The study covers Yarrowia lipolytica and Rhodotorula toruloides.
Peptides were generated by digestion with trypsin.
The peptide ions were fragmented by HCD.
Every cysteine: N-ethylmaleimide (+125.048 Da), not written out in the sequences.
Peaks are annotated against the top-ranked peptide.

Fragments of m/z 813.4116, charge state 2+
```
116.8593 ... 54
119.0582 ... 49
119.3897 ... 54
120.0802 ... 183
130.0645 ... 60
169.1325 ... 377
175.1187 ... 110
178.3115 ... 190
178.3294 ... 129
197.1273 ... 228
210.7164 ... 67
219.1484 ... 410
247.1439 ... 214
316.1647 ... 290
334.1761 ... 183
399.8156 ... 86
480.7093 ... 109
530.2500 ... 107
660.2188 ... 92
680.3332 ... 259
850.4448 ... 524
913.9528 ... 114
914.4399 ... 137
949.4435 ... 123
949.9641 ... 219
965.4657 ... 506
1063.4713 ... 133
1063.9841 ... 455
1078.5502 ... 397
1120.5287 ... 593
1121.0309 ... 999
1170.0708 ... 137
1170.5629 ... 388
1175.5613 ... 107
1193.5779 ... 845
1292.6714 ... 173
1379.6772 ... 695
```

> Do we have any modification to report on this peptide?
No modifications to list.

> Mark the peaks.
175.1187 (y1), 680.3332 (y5), 850.4448 (y7), 965.4657 (y8), 1078.5502 (y9), 1193.5779 (y10), 1379.6772 (y12), 247.1439 (b2), 334.1761 (b3), 1175.5613 (y10-H2O), 316.1647 (b3-H2O), 219.1484 (a2), 120.0802 (imm. F)

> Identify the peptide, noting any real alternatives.
VFSVDLDGIQEFTR
ID confidence: firm
Alternative assignments: none found

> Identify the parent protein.
Methylenetetrahydrofolate dehydrogenase (Rt10032_c19g6199, A0A511KP84, Rhodotorula toruloides), residues 260 to 273; number of other genes with the same peptide: 2.